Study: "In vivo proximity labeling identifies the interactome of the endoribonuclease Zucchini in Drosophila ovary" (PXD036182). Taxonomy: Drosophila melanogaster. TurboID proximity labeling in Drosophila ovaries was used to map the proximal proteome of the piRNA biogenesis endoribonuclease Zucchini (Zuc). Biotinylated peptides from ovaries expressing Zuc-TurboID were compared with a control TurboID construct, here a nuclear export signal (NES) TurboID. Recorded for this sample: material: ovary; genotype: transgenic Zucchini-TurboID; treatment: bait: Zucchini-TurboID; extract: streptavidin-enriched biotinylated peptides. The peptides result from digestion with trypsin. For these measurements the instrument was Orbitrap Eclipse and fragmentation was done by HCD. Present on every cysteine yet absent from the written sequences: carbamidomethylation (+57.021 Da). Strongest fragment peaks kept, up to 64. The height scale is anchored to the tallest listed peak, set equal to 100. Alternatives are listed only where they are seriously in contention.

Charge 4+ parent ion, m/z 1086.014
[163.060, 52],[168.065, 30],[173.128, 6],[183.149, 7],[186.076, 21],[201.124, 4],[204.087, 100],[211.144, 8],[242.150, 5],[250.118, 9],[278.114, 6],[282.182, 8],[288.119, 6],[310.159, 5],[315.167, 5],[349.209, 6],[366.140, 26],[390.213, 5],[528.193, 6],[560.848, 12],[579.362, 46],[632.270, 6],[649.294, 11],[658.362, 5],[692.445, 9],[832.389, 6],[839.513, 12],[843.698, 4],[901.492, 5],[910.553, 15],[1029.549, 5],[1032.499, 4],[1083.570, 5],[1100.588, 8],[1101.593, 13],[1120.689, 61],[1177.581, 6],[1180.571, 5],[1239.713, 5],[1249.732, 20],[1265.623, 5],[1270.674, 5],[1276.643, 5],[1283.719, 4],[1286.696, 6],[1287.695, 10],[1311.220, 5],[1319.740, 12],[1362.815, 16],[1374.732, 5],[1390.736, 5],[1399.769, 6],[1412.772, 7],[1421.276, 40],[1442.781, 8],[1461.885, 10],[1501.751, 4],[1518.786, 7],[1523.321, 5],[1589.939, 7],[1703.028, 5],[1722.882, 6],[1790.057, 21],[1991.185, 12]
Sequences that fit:
#1 NYSGNISISLQVLEPIAFIPVHVK with an N-glycan of composition HexNAc2Hex8 (+1702.581 Da); the site is not settled [90%]
Peak assignments: 579.362 y5+, 692.445 y6+, 839.513 y7+, 910.553 y8+, 1120.689 y10+, 560.848 y10++, 1249.732 y11+, 1362.815 y12+, 1461.885 y13+, 1589.939 y14+, 1703.028 y15+, 1790.057 y16+, 278.114 b2+, 649.294 b6+, 1177.581 b11+, 1276.643 b12+, 1518.786 b14+, 632.270 b6-NH3+, 832.389 b8-NH3+, 1032.499 b10-NH3+, 1501.751 b14-NH3+, 250.118 a2+, 168.065 HexNAc-2H2O oxonium, 186.076 HexNAc-H2O oxonium, 204.087 HexNAc oxonium, 366.140 HexHexNAc oxonium, 528.193 Hex2HexNAc oxonium, 1319.740 Y0++, 1421.276 Y1++, 173.128 IS-CO internal, 183.149 PI-CO internal, 201.124 IS internal, 211.144 PI internal, 242.150 LQ internal, 282.182 PIA internal, 315.167 NIS internal